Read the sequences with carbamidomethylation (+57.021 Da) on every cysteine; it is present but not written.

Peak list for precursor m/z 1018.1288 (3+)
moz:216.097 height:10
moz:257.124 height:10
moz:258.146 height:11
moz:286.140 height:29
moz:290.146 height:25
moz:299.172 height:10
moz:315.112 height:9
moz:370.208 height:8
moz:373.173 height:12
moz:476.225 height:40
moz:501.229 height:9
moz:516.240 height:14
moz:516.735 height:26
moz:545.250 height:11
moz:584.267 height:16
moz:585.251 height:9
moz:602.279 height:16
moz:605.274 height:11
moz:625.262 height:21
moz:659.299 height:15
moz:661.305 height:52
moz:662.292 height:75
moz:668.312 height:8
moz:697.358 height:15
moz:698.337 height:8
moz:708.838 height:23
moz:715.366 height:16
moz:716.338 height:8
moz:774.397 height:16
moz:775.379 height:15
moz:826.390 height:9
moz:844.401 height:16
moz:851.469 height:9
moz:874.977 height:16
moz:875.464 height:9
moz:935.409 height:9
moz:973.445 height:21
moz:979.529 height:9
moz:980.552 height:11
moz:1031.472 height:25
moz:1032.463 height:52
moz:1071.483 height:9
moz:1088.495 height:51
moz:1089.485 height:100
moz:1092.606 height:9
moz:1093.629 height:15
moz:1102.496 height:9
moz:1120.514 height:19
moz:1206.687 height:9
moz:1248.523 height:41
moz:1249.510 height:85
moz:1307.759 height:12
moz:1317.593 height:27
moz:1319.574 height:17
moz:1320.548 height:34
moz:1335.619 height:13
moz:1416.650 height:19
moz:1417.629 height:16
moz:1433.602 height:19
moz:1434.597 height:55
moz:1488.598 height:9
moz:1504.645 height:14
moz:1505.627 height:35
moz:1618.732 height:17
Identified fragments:
- 290.146: y(2) +DR
- 476.225: y(3) +W
- 605.274: y(4) +Q(+0.98)
- 662.292: y(5) +G
- 775.379: y(6) +I
- 935.409: y(7) +C
- 1032.463: y(8) +P
- 516.735: y(8) 2+
- 1089.485: y(9) +G
- 545.250: y(9) 2+
- 1249.510: y(10) +C
- 625.262: y(10) 2+
- 1320.548: y(11) +A
- 1434.597: y(12) +N
- 1505.627: y(13) +A
- 1618.732: y(14) +L
- 286.140: b(3) +DGI
- 373.173: b(4) +S
- 501.229: b(5) +Q
- 602.279: b(6) +T
- 715.366: b(7) +L
- 844.401: b(8) +E
- 973.445: b(9) +E
- 1120.514: b(10) +F
- 1335.619: b(13) +GGT
- 1071.483: y(9)-H2O
- 1488.598: y(13)-NH3
- 1031.472: y(19)-H2O 2+
- 584.267: b(6)-H2O
- 585.251: b(6)-NH3
- 697.358: b(7)-H2O
- 698.337: b(7)-NH3
- 826.390: b(8)-H2O
- 1102.496: b(10)-H2O
- 1317.593: b(13)-H2O
- 1416.650: b(14)-H2O
- 1417.629: b(14)-NH3
- 258.146: a(3)
- 216.097: int SQ
- 257.124: int ANA
- 299.172: int LAN
- 315.112: int CGP
- 370.208: int LANA
Assignment: DGISQTLEEFGGTVLANACGPCIGQ(+0.98)WDR, probability 99%
Modifications: deamidation on Q25
Molecular formula: C129H198N36O46S2
Cleavages seen: 22 of 27
Organism: Psylliodes chrysocephalus
Precursor neutral mass: 3051.365 Da
Order not fixed by the main ion series: D1-I3, G11-T13, D27-R28

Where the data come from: Taxon: Psylliodes chrysocephalus. Sample conditions: material: whole body, adult females (pool of 4). The digest was prepared with trypsin. The mass spectrometer used was Q Exactive, with HCD as the fragmentation method.